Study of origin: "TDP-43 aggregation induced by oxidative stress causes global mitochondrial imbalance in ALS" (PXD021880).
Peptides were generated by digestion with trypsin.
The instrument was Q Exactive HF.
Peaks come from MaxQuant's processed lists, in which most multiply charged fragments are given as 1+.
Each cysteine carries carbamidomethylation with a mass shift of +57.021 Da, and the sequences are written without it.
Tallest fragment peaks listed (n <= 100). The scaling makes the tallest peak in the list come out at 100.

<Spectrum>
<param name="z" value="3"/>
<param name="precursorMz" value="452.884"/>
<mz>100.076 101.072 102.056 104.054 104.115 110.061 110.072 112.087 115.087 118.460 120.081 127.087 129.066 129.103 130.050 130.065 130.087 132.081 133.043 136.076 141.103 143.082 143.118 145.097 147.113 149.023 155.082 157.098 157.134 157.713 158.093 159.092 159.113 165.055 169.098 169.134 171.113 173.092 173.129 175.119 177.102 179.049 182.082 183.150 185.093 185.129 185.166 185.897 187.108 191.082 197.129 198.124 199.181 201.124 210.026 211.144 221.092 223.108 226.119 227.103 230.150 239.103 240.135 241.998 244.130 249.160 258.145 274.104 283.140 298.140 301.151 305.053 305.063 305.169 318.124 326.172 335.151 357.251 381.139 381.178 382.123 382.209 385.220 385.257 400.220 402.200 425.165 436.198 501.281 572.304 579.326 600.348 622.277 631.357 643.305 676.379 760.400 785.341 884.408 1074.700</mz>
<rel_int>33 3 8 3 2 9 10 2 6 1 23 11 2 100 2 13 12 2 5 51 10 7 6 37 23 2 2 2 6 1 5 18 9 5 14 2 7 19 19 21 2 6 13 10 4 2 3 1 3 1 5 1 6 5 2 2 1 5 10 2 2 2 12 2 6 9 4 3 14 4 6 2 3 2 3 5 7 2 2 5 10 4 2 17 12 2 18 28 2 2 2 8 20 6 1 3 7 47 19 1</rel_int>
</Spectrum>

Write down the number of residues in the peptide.
11 amino acid residues.

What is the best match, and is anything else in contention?
ATGDKVYWTCR
Certainty: 99%
Lower-ranked matches: none found

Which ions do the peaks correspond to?
175.119	y(1) +R
335.151	y(2) +C
436.198	y(3) +T
622.277	y(4) +W
785.341	y(5) +Y
884.408	y(6) +V
643.305	y(10)++
173.092	b(2) +AT
572.304	b(6)
158.093	y(1)-NH3
318.124	y(2)-NH3
155.082	b(2)-H2O
145.097	a(2)
274.104	internal TGD
301.151	internal GDK
400.220	internal GDKV
402.200	internal TGDK
112.087	R-NH3 immonium
133.043	C(cam) immonium
136.076	Y immonium
159.092	W immonium

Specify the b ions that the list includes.
b2 and b6.

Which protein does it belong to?
FLYWCH-type zinc finger-containing protein 1 (Flywch1, Q8CI03), residues 512 to 522.

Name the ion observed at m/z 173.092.
The peak at m/z 173.092 is assigned to b(2), which represents the first 2 residues (AT), charge 1+.